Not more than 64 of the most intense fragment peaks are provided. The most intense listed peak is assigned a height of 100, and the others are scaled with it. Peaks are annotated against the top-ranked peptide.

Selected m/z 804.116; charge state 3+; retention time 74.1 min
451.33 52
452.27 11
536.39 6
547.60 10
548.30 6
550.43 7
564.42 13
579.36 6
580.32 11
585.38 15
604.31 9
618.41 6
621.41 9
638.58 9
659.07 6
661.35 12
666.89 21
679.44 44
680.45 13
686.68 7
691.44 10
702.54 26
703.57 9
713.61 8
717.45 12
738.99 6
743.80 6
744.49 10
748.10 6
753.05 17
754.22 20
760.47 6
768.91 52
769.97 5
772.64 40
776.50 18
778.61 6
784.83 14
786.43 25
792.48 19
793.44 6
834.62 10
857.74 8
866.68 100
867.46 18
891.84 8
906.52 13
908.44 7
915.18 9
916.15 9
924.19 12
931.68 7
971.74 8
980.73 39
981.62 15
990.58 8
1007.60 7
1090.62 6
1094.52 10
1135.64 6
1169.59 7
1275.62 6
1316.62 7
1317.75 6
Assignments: {"451.33": "y1 +K[+304.2071]", "564.42": "y2 +L", "679.44": "y3 +D", "792.48": "y4 +I", "906.52": "y5 +N", "1007.60": "y6 +T", "1135.64": "y8 +GA", "604.31": "y9 2+ +A", "1275.62": "b9", "638.58": "b9 2+", "666.89": "b10 2+ +G", "702.54": "b11 2+ +A", "753.05": "b12 2+ +T", "866.68": "b14 2+ +NI", "980.73": "b16 2+ +DL", "990.58": "y6-NH3", "915.18": "b15-H2O 2+", "971.74": "b16-H2O 2+", "618.41": "a3", "661.35": "y10 2+ or y3-H2O", "924.19": "b15 2+ or y15-NH3 2+", "452.27": "y1 13C", "680.45": "y3 13C", "793.44": "y4 13C"}
Putative IDs: {"[+304.2071]-ELVENSLDAGATNIDLK[+304.2071]": "firm"}
Elemental formula: C92[13C]14H178N22[15N]4O36
Bonds covered: 9 of 16
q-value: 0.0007
Neutral mass: 2409.326 Da

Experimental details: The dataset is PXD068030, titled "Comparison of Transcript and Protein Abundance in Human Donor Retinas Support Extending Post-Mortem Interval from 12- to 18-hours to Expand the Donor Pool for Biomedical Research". Origin (species): Homo sapiens. Experimental condition: material: retina (macular punch inferior to fovea); mixed in multiplex: post-mortem interval 12 h and 18 h, 7 donors; fraction: high pH fraction 22% acetonitrile. Digestion of the proteins employed trypsin. Mass spectrometer Orbitrap Eclipse, fragmentation CID. Fragment tolerance: 0.5 m/z.